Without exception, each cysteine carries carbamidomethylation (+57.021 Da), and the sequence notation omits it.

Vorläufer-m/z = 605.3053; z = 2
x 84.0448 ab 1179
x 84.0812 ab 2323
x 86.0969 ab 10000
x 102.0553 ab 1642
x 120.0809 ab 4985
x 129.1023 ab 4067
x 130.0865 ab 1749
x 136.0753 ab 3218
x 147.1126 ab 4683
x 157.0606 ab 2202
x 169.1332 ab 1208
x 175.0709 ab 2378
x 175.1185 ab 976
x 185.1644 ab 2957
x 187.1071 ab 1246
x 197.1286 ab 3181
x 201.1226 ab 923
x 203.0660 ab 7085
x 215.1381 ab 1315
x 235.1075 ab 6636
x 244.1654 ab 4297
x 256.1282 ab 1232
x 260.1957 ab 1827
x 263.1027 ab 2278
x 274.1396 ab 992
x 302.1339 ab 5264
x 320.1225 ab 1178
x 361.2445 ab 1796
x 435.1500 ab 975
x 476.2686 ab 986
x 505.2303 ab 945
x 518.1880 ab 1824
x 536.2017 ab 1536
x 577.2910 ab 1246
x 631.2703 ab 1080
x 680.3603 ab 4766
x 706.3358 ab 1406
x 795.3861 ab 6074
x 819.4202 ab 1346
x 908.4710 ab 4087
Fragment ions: imm. K-NH3 84.0812 | imm. L/I 86.0969 | imm. F 120.0809 | y1-H2O+ 129.1023 | y1-NH3+ 130.0865 | y1+ 147.1126 | a2+ 175.0709 | int(TI-H2O) 197.1286 | b2+ 203.0660 | int(TI) 215.1381 | int(FD-CO) 235.1075 | y2+ 260.1957 | int(FD) 263.1027 | a3+ 274.1396 | b3+ 302.1339 | int(DGF) 320.1225 | y3+ 361.2445 | int(DGFD) 435.1500 | y4+ 476.2686 | y6+ 680.3603 | y7+ 795.3861 | y8+ 908.4710
Likeliest peptide: SDVLDGFDTIK (99%)
Mods: none
Chemical formula: C53H84N12O20
Theoretical neutral mass: 1208.5925 Da
Mass error: +2.9 ppm
Bond coverage: 8 of 10
Precursor neutral mass: 1208.596 Da
Residues whose order the peaks leave open: S1-D2, G6-F7

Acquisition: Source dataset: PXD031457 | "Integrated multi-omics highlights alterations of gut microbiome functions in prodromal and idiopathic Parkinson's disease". Sample details: organism: human gut metagenome; material: feces. The digesting enzyme was trypsin. Spectra from Q Exactive HF.